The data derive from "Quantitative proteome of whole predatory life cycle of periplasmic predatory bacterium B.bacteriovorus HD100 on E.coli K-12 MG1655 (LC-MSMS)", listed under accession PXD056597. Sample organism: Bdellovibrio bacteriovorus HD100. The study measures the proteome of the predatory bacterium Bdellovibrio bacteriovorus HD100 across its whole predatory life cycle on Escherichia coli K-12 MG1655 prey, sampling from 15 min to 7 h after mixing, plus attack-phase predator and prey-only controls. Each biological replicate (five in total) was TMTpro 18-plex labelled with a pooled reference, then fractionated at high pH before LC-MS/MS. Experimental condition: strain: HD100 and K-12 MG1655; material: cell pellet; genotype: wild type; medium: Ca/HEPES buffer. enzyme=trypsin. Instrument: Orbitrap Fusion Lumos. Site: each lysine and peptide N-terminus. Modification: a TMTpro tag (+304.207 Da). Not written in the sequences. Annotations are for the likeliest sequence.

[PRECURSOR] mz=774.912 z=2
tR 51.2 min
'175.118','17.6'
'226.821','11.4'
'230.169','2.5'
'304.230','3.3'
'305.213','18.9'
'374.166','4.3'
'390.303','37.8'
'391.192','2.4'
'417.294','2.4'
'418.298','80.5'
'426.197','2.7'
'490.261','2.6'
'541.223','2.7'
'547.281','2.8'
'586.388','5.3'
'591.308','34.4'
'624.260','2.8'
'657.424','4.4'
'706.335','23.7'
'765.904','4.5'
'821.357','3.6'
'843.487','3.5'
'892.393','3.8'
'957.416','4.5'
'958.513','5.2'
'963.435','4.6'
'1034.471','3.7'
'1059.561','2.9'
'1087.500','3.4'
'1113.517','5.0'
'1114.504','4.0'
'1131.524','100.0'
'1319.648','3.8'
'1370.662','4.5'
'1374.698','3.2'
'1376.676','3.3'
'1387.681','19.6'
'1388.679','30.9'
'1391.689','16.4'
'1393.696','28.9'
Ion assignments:
175.12 → y1 +R
391.19 → y3 +TD
490.26 → y4 +V
591.31 → y5 +T
706.34 → y6 +D
821.36 → y7 +D
892.39 → y8 +A
963.44 → y9 +A
1034.47 → y10 +A
1131.52 → y11 +P
418.30 → b1 +I
586.39 → b3 +PA
657.42 → b4 +A
843.49 → b6 +AD
958.51 → b7 +D
1059.56 → b8 +T
1374.70 → b11 +VTD
374.17 → y3-NH3
1113.52 → y11-H2O
1114.50 → y11-NH3
390.30 → a1
765.90 → precursor-H2O++
426.20 → internal PAAAD
541.22 → internal PAAADD
305.21 → cleaved tag
Proposed peptide: IPAAADDTVTDR 99%
Modifications: only the fixed ones
Calculated monoisotopic mass: 1547.8116 Da
Share of listed intensity explained: 73%
Bond coverage: 10 of 11
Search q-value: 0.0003
Precursor neutral mass: 1547.809 Da
Residues the ladder does not order: T10-D11